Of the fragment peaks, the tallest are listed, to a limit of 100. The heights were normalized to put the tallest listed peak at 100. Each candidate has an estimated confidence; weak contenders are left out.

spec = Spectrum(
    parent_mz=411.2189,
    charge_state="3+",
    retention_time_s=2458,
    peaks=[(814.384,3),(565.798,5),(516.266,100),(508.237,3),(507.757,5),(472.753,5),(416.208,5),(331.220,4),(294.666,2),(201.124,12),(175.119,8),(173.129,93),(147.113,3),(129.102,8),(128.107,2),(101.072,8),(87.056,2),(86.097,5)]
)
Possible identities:
#1 TVSLNEQERR | 0.99
PTMs: none; Elemental formula: C49H86N18O19; Precursor mass error: +2.6 ppm; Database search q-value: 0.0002; Protein: Tail-specific protease prc (prc, Q88M55); Residues the ladder does not order: N5-E6, Q7-E8
Peak labels:
175.12 y1
331.22 y2
294.67 y4(2+)
416.21 y6(2+)
472.75 y7(2+)
516.27 y8(2+)
565.80 y9(2+)
201.12 b2
814.38 y6-17
507.76 y8-17(2+)
173.13 a2
86.10 immonium L/I
87.06 immonium N
101.07 immonium Q

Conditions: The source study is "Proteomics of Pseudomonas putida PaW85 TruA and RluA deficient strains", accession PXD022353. The sample comes from Pseudomonas putida KT2440. Recorded for this sample: strain: PaW85 (KT2440 isogenic); material: whole cells; genotype: wild type; medium: M9 glucose + casamino acids; time: mid-log phase. Enzyme used for proteolysis: trypsin. Instrument = LTQ Orbitrap XL.